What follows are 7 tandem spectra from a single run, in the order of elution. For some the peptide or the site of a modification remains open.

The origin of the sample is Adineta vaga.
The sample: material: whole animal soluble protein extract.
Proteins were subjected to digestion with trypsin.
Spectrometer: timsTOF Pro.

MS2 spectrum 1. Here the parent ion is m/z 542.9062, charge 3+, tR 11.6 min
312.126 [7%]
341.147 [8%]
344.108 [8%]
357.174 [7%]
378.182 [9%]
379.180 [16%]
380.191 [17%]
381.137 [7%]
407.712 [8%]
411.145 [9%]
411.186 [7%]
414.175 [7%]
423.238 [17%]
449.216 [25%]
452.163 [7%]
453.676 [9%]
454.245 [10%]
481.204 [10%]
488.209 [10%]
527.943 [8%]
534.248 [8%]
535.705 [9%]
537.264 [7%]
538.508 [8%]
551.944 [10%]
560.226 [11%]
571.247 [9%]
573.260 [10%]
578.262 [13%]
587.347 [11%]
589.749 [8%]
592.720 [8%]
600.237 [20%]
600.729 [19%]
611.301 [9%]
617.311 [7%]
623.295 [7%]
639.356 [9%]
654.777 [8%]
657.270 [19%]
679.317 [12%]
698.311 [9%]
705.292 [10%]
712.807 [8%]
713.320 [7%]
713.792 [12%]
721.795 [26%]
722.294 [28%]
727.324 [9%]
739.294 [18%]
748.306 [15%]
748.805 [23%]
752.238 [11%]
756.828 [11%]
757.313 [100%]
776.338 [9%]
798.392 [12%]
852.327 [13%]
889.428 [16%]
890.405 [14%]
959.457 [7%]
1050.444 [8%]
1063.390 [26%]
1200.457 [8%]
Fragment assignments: none
Assignment: no confident match

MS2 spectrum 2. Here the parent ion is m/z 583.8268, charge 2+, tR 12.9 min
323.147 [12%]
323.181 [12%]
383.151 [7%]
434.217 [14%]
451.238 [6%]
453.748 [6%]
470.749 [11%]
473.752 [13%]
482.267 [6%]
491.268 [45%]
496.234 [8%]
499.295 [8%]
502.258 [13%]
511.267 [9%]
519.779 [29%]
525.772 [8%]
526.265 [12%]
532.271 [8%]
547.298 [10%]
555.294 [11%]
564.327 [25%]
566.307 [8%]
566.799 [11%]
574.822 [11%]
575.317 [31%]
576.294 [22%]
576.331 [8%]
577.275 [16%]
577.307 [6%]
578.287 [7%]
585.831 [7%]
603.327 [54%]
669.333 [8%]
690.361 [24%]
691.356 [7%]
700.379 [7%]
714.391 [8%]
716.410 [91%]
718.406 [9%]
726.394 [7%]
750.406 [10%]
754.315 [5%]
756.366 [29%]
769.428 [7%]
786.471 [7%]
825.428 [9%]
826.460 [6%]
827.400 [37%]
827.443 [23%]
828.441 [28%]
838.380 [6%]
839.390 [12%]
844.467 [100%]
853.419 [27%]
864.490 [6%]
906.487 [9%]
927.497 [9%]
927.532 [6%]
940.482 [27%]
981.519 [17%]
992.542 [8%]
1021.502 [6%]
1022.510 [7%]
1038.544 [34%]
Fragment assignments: none
Assignment: no confident match

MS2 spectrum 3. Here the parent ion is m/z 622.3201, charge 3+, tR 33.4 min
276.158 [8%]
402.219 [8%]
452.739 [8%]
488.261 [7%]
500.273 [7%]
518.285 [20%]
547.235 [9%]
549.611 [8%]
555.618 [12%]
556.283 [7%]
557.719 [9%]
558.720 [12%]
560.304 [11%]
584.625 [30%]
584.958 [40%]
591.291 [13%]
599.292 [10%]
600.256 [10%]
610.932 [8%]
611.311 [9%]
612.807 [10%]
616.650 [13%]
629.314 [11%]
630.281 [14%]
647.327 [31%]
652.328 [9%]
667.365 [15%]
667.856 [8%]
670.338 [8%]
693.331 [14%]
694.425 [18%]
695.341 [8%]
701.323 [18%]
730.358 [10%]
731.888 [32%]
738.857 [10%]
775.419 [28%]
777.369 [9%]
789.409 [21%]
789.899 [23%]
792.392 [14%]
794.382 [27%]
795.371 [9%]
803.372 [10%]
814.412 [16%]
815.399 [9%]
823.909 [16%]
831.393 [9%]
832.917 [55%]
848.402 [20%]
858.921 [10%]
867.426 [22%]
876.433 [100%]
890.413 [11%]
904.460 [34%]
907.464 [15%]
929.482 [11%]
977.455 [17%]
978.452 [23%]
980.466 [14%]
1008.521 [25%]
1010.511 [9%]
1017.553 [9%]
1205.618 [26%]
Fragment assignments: 276.158: y2, 518.285: y4, 647.327: y5, 775.419: y6, 904.460: y7, 452.739: y7 2+, 1017.553: y8, 1205.618: y10, 667.365: y11 2+, 731.888: y12 2+, 789.409: y13 2+, 832.917: y14 2+, 876.433: y15 2+, 584.625: y15 3+, 848.402: b8, 500.273: y4-H2O, 629.314: y5-H2O, 823.909: y14-H2O 2+, 867.426: y15-H2O 2+, 616.650: precursor-NH3 3+, 584.958: y15 3+ 13C
Assignment: LSSDEKSTIEKEIEEK
Reliability: very high, 99%
Mods: none
Chemical formula: C78H133N19O33
Matched intensity: 51%

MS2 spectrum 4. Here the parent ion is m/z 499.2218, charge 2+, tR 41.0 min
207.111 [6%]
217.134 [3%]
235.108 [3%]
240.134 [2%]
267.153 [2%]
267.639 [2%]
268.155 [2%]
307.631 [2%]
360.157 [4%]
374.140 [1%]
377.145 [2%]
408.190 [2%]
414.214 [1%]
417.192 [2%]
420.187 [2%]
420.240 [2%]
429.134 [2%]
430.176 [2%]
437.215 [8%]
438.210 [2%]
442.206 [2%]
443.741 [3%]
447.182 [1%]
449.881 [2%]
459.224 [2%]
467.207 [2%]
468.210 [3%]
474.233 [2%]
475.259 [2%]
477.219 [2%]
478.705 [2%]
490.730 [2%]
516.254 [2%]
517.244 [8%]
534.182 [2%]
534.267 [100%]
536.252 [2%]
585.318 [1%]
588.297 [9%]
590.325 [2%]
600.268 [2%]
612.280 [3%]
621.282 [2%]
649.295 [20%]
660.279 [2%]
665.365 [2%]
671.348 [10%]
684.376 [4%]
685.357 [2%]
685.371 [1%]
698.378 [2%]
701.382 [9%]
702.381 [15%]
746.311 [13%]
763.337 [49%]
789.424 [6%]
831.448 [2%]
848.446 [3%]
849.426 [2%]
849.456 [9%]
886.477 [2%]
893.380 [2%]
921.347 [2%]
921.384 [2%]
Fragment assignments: 437.215: y3, 534.267: y4, 267.639: y4 2+, 649.295: y5, 763.337: y6, 235.108: b2, 420.187: y3-NH3, 516.254: y4-H2O, 517.244: y4-NH3, 746.311: y6-NH3, 893.380: y7-NH3, 207.111: a2, 360.157: int(DPF), 377.145: int(FND)
Assignment: SFNDPFDR
Reliability: high, 85%
Other candidates: other (very low, 15%)
Mods: none
Chemical formula: C44H60N12O15
Matched intensity: 61%

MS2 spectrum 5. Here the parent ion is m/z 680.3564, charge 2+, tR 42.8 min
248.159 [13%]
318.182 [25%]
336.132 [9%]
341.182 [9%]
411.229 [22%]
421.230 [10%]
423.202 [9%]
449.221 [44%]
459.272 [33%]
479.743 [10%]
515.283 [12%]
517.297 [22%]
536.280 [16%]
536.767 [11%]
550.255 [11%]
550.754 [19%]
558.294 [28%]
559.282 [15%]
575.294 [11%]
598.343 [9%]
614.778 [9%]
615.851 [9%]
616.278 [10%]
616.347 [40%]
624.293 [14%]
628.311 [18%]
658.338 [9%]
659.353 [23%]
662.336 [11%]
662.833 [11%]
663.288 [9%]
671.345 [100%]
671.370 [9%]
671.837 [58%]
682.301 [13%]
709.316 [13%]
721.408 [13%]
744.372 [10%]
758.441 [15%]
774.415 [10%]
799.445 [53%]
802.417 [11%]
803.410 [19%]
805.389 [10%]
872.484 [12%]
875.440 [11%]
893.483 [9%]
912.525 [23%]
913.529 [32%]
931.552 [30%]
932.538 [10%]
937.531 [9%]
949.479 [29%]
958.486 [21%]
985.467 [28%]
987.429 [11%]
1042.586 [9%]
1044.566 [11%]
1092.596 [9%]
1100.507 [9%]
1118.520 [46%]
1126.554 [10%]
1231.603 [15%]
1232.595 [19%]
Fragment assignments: 248.159: y2, 411.229: y3, 558.294: y4, 744.372: y5, 1118.520: y9, 1231.603: y10, 515.283: b5, 802.417: b7, 949.479: b8, 1100.507: y9-H2O, 550.754: y9-H2O 2+, 774.415: a7, 671.345: precursor-H2O 2+, 671.837: precursor-NH3 2+
Assignment: KLGTDTWFYTK
Reliability: high, 95%
Mods: none
Chemical formula: C65H94N14O18
Matched intensity: 32%

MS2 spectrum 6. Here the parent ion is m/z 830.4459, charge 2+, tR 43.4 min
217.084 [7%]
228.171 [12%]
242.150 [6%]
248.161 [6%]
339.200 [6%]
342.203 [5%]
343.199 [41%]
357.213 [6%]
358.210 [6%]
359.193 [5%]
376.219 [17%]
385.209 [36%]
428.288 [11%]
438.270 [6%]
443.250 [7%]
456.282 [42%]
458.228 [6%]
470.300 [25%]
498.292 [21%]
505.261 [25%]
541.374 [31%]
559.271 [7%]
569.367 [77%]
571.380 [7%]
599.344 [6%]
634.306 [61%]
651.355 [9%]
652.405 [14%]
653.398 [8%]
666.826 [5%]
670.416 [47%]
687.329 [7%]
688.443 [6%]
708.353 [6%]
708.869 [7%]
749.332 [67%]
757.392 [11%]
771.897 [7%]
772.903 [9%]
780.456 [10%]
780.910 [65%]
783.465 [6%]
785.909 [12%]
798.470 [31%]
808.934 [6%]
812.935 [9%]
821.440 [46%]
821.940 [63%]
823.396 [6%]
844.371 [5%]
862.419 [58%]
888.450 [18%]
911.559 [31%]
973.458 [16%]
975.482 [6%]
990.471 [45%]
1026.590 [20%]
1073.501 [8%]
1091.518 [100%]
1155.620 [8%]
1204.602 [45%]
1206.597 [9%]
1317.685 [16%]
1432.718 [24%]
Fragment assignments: none
Assignment: not identified

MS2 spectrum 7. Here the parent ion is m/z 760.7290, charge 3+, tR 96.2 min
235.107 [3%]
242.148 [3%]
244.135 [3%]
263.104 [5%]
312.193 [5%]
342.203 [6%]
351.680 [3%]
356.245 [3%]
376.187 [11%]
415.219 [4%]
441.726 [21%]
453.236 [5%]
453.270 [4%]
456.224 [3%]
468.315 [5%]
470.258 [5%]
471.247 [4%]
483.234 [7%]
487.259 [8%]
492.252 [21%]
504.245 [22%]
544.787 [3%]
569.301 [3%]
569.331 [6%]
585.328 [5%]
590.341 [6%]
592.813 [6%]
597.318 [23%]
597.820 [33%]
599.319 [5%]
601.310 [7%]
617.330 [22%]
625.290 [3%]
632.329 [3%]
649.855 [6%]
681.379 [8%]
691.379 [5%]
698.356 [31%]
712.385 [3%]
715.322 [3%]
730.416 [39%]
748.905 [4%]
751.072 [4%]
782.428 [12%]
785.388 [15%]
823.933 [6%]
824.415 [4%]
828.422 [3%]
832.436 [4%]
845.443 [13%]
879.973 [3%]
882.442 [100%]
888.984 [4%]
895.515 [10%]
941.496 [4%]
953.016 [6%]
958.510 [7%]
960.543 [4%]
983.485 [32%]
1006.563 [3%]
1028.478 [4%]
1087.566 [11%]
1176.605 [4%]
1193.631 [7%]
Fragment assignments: none
Assignment: none found